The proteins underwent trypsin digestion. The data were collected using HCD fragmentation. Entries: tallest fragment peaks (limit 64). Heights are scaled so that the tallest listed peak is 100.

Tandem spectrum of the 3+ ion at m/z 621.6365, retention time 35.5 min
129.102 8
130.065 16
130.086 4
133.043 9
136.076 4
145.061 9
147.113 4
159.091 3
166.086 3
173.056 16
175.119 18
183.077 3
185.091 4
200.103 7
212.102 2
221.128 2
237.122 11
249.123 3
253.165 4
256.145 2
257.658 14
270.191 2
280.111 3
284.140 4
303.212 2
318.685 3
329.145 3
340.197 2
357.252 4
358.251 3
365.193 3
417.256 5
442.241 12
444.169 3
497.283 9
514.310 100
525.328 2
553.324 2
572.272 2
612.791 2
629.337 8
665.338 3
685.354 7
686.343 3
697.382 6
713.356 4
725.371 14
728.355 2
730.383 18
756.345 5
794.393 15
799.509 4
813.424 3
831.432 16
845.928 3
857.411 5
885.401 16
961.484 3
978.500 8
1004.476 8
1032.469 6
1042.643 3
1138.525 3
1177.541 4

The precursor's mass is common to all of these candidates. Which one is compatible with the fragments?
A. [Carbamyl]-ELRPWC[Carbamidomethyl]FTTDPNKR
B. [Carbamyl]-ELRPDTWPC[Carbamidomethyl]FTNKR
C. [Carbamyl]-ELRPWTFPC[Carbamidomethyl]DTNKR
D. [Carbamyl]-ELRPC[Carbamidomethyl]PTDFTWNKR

Pick A, [Carbamyl]-ELRPWC[Carbamidomethyl]FTTDPNKR. How many b and y ions match? 16 for A, 6 for B, 8 for C and 6 for D.

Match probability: 0.99
Fragment ions:
- y1, 175.119
- y2, 303.212
- y3, 417.256
- y4, 514.310
- y4++, 257.658
- y5, 629.337
- y6, 730.383
- y7, 831.432
- y8, 978.500
- y9, 1138.525
- y13++, 845.928
- b1, 173.056
- b3, 442.241
- b5, 725.371
- b6, 885.401
- b7, 1032.469
- y4-NH3, 497.283
- y6-NH3, 713.356
- y7-H2O, 813.424
- a1, 145.061
- a5, 697.382
- a6, 857.411
- a7, 1004.476
- int PN, 212.102
- int FT-CO, 221.128
- int FT, 249.123
- int PW-CO, 256.145
- int LR, 270.191
- int PW, 284.140
- int PNK, 340.197
- int PWC[Carbamidomethyl], 444.169
- int LRPW, 553.324
- immonium C(cam), 133.043
- immonium W, 159.091